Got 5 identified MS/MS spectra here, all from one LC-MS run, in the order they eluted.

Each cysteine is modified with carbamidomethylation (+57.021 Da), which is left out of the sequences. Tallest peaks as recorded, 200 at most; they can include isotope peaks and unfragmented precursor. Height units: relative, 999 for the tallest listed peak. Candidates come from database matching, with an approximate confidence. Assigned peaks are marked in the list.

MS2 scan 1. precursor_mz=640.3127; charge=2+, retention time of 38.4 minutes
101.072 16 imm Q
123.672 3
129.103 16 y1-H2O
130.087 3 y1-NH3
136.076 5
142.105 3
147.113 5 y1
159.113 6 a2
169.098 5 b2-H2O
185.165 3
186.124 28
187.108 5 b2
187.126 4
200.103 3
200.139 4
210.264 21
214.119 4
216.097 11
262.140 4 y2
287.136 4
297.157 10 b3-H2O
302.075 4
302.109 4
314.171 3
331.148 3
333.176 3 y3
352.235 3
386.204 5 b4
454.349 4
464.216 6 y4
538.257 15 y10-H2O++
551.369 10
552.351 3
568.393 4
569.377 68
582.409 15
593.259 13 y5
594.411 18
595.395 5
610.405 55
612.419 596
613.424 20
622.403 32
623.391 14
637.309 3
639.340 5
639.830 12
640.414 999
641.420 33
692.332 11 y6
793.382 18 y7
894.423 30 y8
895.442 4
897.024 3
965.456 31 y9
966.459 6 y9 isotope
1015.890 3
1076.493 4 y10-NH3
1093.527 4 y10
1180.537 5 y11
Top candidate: VSQATTVEMADK [0.90]
PTMs: none
Cleavages seen: 11 of 11
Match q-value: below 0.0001
Protein's organism: Liquorilactobacillus hordei

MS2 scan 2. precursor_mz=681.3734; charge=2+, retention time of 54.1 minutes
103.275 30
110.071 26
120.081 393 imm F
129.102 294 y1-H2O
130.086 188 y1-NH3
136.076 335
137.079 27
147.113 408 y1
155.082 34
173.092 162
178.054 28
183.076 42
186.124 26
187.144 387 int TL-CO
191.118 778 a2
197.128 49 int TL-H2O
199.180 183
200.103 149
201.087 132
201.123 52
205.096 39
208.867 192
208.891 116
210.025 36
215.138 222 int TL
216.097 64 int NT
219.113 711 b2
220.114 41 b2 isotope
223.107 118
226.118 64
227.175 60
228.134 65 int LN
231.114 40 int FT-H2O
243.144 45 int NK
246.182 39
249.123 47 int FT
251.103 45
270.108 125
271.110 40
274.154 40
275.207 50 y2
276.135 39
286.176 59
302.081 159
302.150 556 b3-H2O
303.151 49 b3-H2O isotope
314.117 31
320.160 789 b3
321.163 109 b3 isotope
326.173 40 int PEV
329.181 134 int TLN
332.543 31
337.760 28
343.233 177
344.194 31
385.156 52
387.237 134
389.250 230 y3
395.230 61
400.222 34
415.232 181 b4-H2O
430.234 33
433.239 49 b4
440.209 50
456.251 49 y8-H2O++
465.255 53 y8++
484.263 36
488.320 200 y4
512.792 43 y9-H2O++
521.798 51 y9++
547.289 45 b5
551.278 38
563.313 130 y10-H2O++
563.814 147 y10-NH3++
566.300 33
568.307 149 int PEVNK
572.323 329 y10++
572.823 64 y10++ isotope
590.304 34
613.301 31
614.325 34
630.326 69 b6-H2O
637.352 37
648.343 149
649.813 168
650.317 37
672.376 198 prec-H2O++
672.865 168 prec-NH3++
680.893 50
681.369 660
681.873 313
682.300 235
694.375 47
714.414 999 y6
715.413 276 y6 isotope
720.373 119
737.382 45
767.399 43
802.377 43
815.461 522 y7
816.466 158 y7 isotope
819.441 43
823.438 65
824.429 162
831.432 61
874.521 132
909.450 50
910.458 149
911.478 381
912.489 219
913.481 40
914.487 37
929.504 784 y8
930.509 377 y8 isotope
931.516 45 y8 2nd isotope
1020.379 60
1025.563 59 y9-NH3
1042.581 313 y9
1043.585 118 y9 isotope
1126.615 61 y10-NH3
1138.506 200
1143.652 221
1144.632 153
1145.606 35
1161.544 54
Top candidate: AFTLNTPEVNKK [0.99]
PTMs: none
Cleavages seen: 9 of 11
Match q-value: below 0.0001
Protein's organism: Liquorilactobacillus hordei

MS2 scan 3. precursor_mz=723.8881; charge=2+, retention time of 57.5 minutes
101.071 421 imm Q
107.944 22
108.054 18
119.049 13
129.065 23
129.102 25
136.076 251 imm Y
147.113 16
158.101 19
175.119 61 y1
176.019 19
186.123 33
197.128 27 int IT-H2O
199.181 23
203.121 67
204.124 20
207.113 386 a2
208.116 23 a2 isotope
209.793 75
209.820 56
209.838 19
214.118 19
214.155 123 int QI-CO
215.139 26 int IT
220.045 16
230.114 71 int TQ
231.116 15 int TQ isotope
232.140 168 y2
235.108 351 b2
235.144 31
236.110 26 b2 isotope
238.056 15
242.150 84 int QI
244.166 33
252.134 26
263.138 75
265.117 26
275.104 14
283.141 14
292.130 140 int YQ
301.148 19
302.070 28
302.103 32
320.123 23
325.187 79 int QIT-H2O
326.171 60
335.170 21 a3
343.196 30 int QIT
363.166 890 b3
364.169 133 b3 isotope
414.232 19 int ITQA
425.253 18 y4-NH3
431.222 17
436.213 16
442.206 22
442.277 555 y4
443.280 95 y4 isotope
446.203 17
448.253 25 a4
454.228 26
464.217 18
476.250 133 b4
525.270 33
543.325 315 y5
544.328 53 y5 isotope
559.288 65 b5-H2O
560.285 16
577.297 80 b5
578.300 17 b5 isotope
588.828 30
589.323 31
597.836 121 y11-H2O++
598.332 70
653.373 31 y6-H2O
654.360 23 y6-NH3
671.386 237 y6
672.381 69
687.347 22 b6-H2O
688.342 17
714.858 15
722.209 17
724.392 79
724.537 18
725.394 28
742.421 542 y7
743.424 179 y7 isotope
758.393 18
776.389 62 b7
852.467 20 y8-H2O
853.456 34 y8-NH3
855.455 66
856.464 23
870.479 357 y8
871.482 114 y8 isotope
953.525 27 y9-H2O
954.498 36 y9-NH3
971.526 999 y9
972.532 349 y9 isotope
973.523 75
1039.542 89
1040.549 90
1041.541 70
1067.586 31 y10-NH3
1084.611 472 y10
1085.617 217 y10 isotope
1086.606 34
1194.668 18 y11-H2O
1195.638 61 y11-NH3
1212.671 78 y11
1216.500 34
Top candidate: AYQITQAQTPIGR [0.99]
PTMs: none
Cleavages seen: 10 of 12
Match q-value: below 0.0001
Protein's organism: Liquorilactobacillus hordei

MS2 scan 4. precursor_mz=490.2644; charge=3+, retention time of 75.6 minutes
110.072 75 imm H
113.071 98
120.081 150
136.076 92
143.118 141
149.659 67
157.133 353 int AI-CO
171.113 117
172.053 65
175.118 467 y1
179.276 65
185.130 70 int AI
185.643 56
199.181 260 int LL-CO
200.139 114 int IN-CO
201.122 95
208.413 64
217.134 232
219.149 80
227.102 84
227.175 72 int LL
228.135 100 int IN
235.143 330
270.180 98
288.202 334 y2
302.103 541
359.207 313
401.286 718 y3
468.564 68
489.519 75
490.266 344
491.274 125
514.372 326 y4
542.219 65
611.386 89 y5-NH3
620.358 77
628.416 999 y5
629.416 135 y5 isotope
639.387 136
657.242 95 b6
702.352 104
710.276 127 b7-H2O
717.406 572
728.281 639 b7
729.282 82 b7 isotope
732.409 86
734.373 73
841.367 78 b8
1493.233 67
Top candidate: TSSHDEAINLLIR [0.99]
PTMs: none
Cleavages seen: 7 of 12
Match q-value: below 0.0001
Protein's organism: Liquorilactobacillus hordei

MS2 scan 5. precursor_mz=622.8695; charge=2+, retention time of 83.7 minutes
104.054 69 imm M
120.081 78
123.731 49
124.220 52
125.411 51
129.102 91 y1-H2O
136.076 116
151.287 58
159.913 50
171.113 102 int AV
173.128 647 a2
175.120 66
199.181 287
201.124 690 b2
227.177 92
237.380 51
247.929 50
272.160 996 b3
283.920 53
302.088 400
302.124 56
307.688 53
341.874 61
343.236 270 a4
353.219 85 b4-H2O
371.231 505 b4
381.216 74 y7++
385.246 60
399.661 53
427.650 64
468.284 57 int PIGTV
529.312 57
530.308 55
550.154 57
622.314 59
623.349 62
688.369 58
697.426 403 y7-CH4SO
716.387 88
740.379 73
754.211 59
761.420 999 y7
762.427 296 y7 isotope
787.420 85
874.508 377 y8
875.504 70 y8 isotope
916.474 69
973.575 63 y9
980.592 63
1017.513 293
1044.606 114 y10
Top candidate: SLAVLPIGTVM[+15.9949]K [0.90]
PTMs: oxidation on M11
Cleavages seen: 4 of 11
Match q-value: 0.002
Protein's organism: Liquorilactobacillus hordei

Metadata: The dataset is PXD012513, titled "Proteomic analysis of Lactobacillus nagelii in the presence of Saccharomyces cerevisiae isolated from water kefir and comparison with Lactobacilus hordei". Recorded for this sample: organism: Liquorilactobacillus hordei; strain: TMW 1.1822; material: whole culture cells; treatment: none (single culture); time: 10 hour; medium: water kefir medium. The peptides come from proteins digested with trypsin. Run on Q Exactive HF, fragmented with HCD.